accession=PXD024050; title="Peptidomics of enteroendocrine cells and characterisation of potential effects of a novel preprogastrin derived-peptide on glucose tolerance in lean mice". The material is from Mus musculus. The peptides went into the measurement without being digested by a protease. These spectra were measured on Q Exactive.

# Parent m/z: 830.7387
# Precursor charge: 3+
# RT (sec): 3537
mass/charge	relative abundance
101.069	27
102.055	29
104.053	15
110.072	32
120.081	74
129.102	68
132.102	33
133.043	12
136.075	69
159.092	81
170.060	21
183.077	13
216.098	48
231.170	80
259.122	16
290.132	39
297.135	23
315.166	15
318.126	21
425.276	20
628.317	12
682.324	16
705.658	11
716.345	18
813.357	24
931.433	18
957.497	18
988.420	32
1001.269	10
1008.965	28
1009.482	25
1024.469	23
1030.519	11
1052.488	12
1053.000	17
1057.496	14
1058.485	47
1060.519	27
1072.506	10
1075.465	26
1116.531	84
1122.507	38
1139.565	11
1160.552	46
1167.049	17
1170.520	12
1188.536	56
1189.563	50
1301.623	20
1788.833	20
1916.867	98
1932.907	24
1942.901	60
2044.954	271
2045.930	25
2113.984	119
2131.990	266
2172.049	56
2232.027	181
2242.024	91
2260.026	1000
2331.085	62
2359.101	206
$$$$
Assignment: WMNGDRIDSLLESDRQQSQVL
Estimated probability: 0.99
Modifications: none
Formula: C104H168N32O37S
Mass error: -1.0 ppm
Share of listed intensity explained: 73%
Cleavages seen: 12 of 20
Protein: Clusterin (Clu, Q06890)
Location: 152-172
Order not fixed by the main ion series: W1-M2, N3-D8, S13-R15
Assignments: [(2260.026, "b19"), (2044.954, "b17"), (2131.990, "b18"), (2359.101, "b20"), (2232.027, "a19"), (2113.984, "b18-H2O"), (1916.867, "b16"), (2242.024, "b19-H2O"), (159.092, "imm. W"), (231.170, "y2"), (1188.536, "b10"), (1189.563, "y10"), (216.098, "internal-QS"), (1160.552, "a10"), (290.132, "a2"), (132.102, "y1"), (988.420, "b8"), (102.055, "imm. E"), (1060.519, "y9"), (1075.465, "b9"), (318.126, "b2"), (1788.833, "b15"), (1301.623, "b11"), (315.166, "internal-SQV"), (104.053, "imm. M"), (1057.496, "b18-H2O++"), (1170.520, "b10-H2O")]